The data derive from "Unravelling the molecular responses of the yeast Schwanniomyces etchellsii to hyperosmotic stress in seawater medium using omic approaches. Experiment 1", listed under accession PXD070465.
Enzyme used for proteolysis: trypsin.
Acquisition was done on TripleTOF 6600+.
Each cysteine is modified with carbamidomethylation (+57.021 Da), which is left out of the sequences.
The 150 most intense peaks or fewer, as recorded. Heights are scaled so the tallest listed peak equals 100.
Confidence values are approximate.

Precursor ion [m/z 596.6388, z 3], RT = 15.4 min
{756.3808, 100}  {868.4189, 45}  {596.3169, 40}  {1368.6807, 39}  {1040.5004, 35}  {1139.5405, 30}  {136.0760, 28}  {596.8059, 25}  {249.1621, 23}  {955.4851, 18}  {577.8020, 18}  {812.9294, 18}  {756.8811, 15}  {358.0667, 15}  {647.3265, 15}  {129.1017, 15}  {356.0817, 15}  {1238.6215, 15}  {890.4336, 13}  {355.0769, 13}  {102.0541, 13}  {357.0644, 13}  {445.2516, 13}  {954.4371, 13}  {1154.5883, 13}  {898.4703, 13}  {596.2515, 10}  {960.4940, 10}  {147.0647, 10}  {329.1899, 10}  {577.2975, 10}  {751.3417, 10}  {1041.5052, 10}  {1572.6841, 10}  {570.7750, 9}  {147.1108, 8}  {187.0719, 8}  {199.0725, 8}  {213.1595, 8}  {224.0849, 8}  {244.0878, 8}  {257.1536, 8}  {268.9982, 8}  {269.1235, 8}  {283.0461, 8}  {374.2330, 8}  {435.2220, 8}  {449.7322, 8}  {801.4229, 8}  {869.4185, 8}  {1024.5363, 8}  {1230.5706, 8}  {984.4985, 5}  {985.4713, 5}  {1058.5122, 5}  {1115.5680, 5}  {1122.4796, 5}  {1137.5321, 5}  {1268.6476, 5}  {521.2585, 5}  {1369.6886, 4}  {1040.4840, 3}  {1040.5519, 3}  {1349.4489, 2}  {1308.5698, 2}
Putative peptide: YIGADRDVPAGDIGVGGR
Confidence: very strong
Runners-up: none close
Formula: C76H122N24O26
Monoisotopic mass: 1786.8962 Da
Intensity explained: 35%
Bond coverage: 9 of 17
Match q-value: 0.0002
Observed mass: 1786.895 Da
Order not fixed by the main ion series: G3-D5, R6-V8, G14-R18
Labelled peaks:
  756.3808 y16^2
  1040.5004 b10-H2O
  136.0760 Y immonium
  249.1621 a2
  812.9294 y17^2
  756.8811 y16^2 M+1
  890.4336 b8
  445.2516 y5
  898.4703 y10
  1041.5052 b10-H2O M+1
  449.7322 y10^2
  801.4229 y9
  1230.5706 b12
  1058.5122 b10
  1115.5680 b11
  1268.6476 y13
  521.2585 b10-NH3^2